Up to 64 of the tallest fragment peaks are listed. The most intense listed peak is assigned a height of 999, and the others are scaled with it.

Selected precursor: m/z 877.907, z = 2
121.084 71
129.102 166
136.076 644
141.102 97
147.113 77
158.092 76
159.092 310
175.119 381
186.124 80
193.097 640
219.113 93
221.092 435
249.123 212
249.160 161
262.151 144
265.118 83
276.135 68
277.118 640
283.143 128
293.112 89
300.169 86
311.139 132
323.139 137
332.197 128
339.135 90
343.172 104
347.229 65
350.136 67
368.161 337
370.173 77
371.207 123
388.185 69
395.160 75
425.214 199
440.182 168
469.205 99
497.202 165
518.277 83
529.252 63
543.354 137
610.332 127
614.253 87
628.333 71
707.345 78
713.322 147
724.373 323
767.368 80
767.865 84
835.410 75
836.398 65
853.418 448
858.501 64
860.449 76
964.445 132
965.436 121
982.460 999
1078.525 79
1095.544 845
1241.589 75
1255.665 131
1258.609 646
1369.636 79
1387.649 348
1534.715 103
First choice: GYFEYIEENK[+57.0215]YSR - strong
Mods: carbamidomethylation on K10 | Formula: C80H111N19O26 | Bonds covered: 11 of 12 | From protein: Heterogeneous nuclear ribonucleoprotein U (HNRNPU, Q00839) | Position in protein: 256-268 | Precursor neutral mass: 1753.799 Da | Order not shown by the fragments: G1-Y2
Assigned peaks:
m/z 982.46: y_7
m/z 1095.54: y_8
m/z 1258.61: y_9
m/z 136.08: imm Y
m/z 193.10: a_2
m/z 277.12: int(FE)
m/z 853.42: y_6
m/z 221.09: b_2
m/z 175.12: y_1
m/z 1387.65: y_10
m/z 368.16: b_3
m/z 724.37: y_5
m/z 249.12: int(FE-CO)
m/z 425.21: y_3
m/z 440.18: int(YFE)
m/z 497.20: b_4
m/z 262.15: y_2
m/z 311.14: int(YF)
m/z 964.45: y_7-H2O
m/z 283.14: int(YF-CO)
m/z 610.33: y_4
m/z 965.44: y_7-NH3
m/z 1534.72: y_11
m/z 293.11: int(EY)
m/z 300.17: int(NK[+57.0215])
m/z 767.87: y_11²⁺
m/z 265.12: int(EY-CO)
m/z 1078.53: y_8-NH3
m/z 1369.64: y_10-H2O
m/z 707.35: y_5-NH3
m/z 158.09: y_1-NH3
m/z 835.41: y_6-H2O
m/z 1241.59: y_9-NH3
m/z 836.40: y_6-NH3

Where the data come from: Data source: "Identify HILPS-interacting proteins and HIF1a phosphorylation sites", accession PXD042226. Organism: Homo sapiens. Sample details: material: in vitro kinase reaction (recombinant GST-HIF1a); treatment: kinase: PLK1 T210D (active). Protein cleavage by trypsin. Acquired on Q Exactive with HCD.